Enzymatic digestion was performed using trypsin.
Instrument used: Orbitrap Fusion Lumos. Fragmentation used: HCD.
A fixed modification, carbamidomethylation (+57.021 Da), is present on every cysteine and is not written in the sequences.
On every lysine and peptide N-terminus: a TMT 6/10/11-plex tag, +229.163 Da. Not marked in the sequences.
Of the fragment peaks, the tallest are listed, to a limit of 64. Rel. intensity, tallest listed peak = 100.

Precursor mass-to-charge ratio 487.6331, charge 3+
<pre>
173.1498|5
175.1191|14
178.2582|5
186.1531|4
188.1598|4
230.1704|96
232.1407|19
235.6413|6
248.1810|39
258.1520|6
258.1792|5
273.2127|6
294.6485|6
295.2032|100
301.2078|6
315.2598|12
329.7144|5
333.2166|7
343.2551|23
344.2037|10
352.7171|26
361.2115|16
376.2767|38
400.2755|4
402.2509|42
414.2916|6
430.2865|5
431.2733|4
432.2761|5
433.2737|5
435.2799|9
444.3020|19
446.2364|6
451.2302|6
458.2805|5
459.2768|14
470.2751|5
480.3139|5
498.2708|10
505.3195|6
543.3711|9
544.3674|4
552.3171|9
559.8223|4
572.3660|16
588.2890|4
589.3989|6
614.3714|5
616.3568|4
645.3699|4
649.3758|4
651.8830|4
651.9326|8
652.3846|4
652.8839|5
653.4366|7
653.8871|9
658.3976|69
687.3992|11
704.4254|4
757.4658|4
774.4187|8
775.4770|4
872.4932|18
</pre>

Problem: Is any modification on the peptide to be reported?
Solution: Yes. What should be reported: deamidation on N6.

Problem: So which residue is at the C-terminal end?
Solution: K, that is, lysine.

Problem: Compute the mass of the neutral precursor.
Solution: 1459.877 Da = 3 × (m/z − 1.00728).

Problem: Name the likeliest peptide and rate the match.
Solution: LTVDVN[Deamidated]GRK (very high)

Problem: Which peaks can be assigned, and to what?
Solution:
230.1704 → whole tag
258.1792 → y2-NH3++
295.2032 → y3++
315.2598 → a1+
343.2551 → b1+
344.2037 → y4-NH3++
352.7171 → y4++
376.2767 → y1+
402.2509 → y5++
444.3020 → b2+
543.3711 → b3+
559.8223 → y8++
589.3989 → y3+
658.3976 → b4+
687.3992 → y4-NH3+
704.4254 → y4+
757.4658 → b5+
872.4932 → b6+